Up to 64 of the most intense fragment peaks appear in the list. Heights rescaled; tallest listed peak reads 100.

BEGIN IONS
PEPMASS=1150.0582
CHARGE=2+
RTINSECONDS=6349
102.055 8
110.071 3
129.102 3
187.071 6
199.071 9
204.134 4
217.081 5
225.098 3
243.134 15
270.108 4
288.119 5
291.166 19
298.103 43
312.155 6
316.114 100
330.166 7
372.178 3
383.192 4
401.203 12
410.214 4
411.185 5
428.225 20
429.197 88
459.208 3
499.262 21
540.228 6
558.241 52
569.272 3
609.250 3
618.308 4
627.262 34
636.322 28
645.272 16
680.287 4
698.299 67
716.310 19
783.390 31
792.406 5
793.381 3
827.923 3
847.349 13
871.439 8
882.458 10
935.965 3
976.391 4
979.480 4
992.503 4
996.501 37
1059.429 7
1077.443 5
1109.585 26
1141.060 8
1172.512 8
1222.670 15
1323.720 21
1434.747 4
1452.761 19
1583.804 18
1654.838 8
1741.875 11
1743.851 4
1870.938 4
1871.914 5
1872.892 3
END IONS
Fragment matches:
* 204.13 = y2+ +GK
* 291.17 = y3+ +S
* 428.23 = y4+ +H
* 499.26 = y5+ +A
* 636.32 = y6+ +H
* 783.39 = y7+ +F
* 882.46 = y8+ +V
* 996.50 = y9+ +N
* 1109.59 = y10+ +I
* 1222.67 = y11+ +L
* 1323.72 = y12+ +T
* 1452.76 = y13+ +E
* 1583.80 = y14+ +M
* 792.41 = y14++
* 1654.84 = y15+ +A
* 827.92 = y15++
* 1741.88 = y16+ +S
* 871.44 = y16++
* 935.97 = y17++ +E
* 992.50 = y18++ +L
* 187.07 = b2+ +(ac)-GS
* 316.11 = b3+ +E
* 429.20 = b4+ +L
* 558.24 = b5+ +E
* 645.27 = b6+ +S
* 716.31 = b7+ +A
* 847.35 = b8+ +M
* 976.39 = b9+ +E
* 1077.44 = b10+ +T
* 129.10 = y1-H2O+
* 410.21 = y4-H2O+
* 618.31 = y6-H2O+
* 979.48 = y9-NH3+
* 1434.75 = y13-H2O+
* 298.10 = b3-H2O+
* 411.19 = b4-H2O+
* 540.23 = b5-H2O+
* 627.26 = b6-H2O+
* 698.30 = b7-H2O+
* 1059.43 = b10-H2O+
* 1172.51 = b11-H2O+
* 288.12 = a3+
* 401.20 = a4+
* 1141.06 = precursor-H2O++
* 199.07 = internal-SE-H2O
* 217.08 = internal-SE
* 225.10 = internal-HS
* 243.13 = internal-EL
* 312.16 = internal-SEL-H2O
* 330.17 = internal-SEL
* 372.18 = internal-ELE
* 459.21 = internal-SELE
* 102.06 = imm. E
* 110.07 = imm. H
Peptide: (ac)-GSELESAMETLINVFHAHSGK
Confidence: 99%
Modified residues: acetylation on the N-terminus; Elemental formula: C99H155N27O34S; Monoisotopic mass: 2298.0950 Da; Precursor error: +3.0 ppm; Share of listed intensity explained: 96%; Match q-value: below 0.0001; From protein: Protein S100 (S100a1, Q91V77); Taxon: Mus musculus; Neutral mass: 2298.102 Da; Order not shown by the fragments: G1-S2, G20-K21

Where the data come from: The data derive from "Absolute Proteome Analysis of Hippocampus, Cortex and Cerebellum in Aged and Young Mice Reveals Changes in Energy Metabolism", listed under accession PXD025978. Species sampled: Mus musculus. Sample conditions: strain: C57BL/10J; extract: SDS lysate, MED FASP LysC and trypsin digest. The proteins were cleaved with trypsin. Instrument: Q Exactive HF; fragmentation: HCD.